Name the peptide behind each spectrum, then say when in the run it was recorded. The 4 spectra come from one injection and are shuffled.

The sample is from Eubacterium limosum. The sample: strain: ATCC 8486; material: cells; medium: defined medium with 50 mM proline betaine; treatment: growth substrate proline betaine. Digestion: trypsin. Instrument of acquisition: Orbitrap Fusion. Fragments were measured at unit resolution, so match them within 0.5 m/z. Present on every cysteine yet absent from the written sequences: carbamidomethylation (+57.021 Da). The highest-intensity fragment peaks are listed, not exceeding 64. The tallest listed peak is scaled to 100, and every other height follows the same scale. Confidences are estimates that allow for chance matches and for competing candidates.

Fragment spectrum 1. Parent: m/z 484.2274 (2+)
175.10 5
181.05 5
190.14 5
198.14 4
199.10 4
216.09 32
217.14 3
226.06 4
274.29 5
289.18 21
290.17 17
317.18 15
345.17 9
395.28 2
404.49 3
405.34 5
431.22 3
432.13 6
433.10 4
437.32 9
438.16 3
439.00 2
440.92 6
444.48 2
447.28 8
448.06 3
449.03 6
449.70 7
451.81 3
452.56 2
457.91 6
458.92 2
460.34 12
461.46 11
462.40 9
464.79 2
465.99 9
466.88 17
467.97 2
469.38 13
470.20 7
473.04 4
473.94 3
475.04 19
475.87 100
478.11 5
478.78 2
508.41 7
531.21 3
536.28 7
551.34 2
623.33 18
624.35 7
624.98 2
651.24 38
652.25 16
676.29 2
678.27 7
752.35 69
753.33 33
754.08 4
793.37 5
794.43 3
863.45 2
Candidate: SQEDAYVR
P(correct): 0.99
Identified fragments: {"175.10": "y1", "198.14": "b2-18", "199.10": "b2-17", "216.09": "b2", "274.29": "y2", "317.18": "a3", "345.17": "b3", "437.32": "y3", "438.16": "y3 iso1", "475.04": "precursor-18(2+)", "508.41": "y4", "531.21": "b5", "623.33": "y5", "624.35": "y5 iso1", "676.29": "b6-18", "752.35": "y6", "753.33": "y6 iso1", "793.37": "b7", "794.43": "b7 iso1", "863.45": "y7-17"}
Eluted at 17.8 min

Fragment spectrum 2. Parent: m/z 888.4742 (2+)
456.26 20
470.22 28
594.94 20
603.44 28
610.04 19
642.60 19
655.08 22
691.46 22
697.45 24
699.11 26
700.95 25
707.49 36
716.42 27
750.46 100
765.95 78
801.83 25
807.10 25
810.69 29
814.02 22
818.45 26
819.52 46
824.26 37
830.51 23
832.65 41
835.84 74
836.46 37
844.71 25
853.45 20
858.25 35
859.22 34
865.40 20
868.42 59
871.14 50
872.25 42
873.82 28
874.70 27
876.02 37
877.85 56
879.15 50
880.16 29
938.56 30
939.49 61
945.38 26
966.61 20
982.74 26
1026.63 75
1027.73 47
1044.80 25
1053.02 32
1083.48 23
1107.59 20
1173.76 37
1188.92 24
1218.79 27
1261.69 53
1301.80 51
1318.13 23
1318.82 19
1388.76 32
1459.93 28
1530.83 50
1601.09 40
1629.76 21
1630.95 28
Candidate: GRVQGVNVTDFQSAAVK
P(correct): 0.99
Identified fragments: {"603.44": "y6", "750.46": "y7", "765.95": "b15(2+)", "865.40": "y8", "966.61": "y9", "1026.63": "b10", "1027.73": "b10 iso1", "1173.76": "b11", "1301.80": "b12", "1318.82": "y13-17", "1388.76": "b13", "1459.93": "b14", "1530.83": "b15", "1629.76": "b16"}
Eluted at 24.5 min

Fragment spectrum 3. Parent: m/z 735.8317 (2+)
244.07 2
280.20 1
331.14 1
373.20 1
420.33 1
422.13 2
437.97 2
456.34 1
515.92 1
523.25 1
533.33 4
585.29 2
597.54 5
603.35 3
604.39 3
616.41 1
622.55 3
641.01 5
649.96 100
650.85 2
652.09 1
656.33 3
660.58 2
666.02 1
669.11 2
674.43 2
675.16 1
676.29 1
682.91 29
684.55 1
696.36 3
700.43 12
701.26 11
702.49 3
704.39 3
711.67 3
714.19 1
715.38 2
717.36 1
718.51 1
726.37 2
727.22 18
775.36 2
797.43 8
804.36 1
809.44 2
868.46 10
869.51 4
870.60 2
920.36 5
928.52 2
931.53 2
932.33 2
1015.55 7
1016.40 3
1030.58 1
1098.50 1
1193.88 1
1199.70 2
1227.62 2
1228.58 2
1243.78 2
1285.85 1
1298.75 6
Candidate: ATPDAFATYCEPK
P(correct): 0.99
Identified fragments: {"533.33": "y4", "603.35": "b6", "641.01": "y11-18(2+)", "649.96": "y11(2+)", "656.33": "b7-18", "674.43": "b7", "696.36": "y5", "700.43": "y12(2+)", "727.22": "precursor-18(2+)", "797.43": "y6", "868.46": "y7", "869.51": "y7 iso1", "920.36": "b9-18", "1015.55": "y8", "1016.40": "y8 iso1", "1298.75": "y11"}
Eluted at 25.1 min

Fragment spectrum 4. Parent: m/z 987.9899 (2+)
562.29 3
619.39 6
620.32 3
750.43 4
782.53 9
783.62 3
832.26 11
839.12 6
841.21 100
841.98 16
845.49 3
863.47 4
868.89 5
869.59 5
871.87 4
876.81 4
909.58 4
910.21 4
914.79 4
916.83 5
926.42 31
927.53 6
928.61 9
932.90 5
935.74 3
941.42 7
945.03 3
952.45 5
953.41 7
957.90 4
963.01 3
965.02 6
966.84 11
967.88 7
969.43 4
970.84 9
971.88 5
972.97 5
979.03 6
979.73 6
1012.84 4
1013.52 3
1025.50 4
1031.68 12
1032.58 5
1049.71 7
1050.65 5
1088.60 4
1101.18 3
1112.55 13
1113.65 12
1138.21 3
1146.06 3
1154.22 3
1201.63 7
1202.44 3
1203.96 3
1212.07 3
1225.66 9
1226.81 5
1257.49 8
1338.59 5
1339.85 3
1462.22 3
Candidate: FFPGTSILSVGSYGCNLR
P(correct): 0.99
Identified fragments: {"562.29": "y4", "750.43": "b7", "782.53": "y6", "783.62": "y6 iso1", "832.26": "y16-18(2+)", "841.21": "y16(2+)", "845.49": "b8-18", "863.47": "b8", "869.59": "y7", "926.42": "y8", "927.53": "y8 iso1", "1025.50": "y9", "1031.68": "b10-18", "1032.58": "b10-18 iso1", "1049.71": "b10", "1050.65": "b10 iso1", "1088.60": "b11-18", "1112.55": "y10", "1113.65": "y10 iso1", "1225.66": "y11", "1226.81": "y11 iso1"}
Eluted at 34.8 min